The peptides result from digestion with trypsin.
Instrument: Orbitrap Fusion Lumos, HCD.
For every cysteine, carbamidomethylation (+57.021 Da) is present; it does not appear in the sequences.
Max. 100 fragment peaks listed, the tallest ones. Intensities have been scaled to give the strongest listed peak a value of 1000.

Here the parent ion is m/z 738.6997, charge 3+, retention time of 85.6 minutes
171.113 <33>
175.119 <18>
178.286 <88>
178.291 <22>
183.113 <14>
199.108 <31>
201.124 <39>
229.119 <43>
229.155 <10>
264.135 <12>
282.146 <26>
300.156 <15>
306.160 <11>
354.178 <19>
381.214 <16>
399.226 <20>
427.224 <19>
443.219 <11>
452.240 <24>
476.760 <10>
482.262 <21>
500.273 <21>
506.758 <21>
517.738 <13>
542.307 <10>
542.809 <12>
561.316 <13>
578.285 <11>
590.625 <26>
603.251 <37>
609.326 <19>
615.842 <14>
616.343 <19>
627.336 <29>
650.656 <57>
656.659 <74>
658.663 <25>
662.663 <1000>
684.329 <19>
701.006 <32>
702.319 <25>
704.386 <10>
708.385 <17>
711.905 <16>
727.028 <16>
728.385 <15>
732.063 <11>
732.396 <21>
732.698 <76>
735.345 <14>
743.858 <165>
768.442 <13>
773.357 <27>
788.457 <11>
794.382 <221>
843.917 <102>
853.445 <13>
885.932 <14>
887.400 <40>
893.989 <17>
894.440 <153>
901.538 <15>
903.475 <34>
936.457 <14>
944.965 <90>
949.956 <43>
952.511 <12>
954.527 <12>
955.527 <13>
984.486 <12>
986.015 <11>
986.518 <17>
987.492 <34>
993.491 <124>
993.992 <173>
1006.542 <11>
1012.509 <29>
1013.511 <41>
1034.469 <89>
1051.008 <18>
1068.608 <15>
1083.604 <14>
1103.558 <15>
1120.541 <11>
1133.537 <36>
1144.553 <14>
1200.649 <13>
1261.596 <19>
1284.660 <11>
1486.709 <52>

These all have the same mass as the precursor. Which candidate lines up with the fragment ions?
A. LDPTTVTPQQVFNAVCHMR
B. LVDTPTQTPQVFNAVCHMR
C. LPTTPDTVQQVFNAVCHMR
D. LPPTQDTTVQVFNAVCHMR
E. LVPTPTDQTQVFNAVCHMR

A = LDPTTVTPQQVFNAVCHMR. Compare the matched b and y ions: 23 for A, 14 for B, 12 for C, 12 for D and 12 for E.

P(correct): 99%
Matched peaks: 175.119: y1, 306.160: y2, 443.219: y3, 603.251: y4, 702.319: y5, 773.357: y6, 887.400: y7, 1034.469: y8, 517.738: y8(2+), 1133.537: y9, 1261.596: y10, 1486.709: y12, 743.858: y12(2+), 794.382: y13(2+), 843.917: y14(2+), 894.440: y15(2+), 944.965: y16(2+), 993.491: y17(2+), 662.663: y17(3+), 1051.008: y18(2+), 701.006: y18(3+), 229.119: b2, 427.224: b4, 627.336: b6, 728.385: b7, 735.345: y12-NH3(2+), 885.932: y15-NH3(2+), 984.486: y17-H2O(2+), 609.326: b6-H2O, 201.124: a2, 399.226: a4, 732.698: parent-H2O(3+), 282.146: internal-PTT-H2O, 300.156: internal-PTT, 354.178: internal-PQQ, 500.273: internal-PTTVT, 993.992: y17(2+) M+1